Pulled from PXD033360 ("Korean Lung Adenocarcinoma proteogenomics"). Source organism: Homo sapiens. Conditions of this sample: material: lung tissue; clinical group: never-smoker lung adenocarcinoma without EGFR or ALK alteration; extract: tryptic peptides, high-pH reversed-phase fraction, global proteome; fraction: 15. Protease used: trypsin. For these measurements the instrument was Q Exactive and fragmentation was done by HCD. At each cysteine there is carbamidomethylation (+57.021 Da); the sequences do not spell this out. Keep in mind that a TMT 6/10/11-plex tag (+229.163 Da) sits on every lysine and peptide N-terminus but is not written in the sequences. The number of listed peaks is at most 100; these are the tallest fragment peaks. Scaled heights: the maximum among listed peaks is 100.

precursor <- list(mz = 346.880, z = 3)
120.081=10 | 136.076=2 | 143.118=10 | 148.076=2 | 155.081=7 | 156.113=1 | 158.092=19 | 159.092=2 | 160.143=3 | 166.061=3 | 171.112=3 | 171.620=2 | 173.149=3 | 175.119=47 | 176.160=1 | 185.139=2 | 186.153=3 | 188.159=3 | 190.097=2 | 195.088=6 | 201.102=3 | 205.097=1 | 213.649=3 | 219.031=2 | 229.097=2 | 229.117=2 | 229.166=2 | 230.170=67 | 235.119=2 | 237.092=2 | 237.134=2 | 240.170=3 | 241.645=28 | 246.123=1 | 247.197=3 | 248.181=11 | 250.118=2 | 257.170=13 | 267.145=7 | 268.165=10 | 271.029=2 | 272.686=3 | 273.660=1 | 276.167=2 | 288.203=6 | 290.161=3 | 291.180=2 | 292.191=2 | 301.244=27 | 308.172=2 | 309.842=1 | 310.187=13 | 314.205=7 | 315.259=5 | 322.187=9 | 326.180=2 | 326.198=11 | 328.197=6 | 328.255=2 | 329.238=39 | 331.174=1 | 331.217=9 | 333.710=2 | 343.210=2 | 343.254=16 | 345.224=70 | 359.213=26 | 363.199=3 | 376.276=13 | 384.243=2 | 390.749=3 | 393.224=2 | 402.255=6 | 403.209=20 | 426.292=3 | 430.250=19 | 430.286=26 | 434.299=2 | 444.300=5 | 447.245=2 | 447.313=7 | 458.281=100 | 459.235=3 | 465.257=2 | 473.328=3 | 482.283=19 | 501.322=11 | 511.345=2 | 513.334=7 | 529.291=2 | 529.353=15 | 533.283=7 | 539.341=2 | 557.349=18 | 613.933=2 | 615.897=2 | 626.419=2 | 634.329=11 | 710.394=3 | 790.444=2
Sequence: VEVHGLR (prob. 98%)
Modifications: only the fixed ones
Formula: C43[13C]4H80N13[15N]O12
Calculated monoisotopic mass: 1037.6185 Da
Bond coverage: 6 of 6
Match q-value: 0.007
Protein: WD repeat-containing protein 81 (WDR81, Q562E7)
Residues: 105-111
Species: Homo sapiens
Peak annotations: y1 = 175.119, y2 = 288.203, y3 = 345.224, y4 = 482.283, y4++ = 241.645, y5++ = 291.180, y6 = 710.394, b1 = 329.238, b2 = 458.281, b3 = 557.349, y1-NH3 = 158.092, y3-NH3 = 328.197, y4-NH3 = 465.257, b3-H2O = 539.341, a1 = 301.244, a2 = 430.286, a3 = 529.353, internal-GL-CO = 143.118, internal-GL = 171.112, internal-HG = 195.088, internal-EV = 229.117, internal-VH = 237.134, internal-HGL = 308.172, cleaved tag = 230.170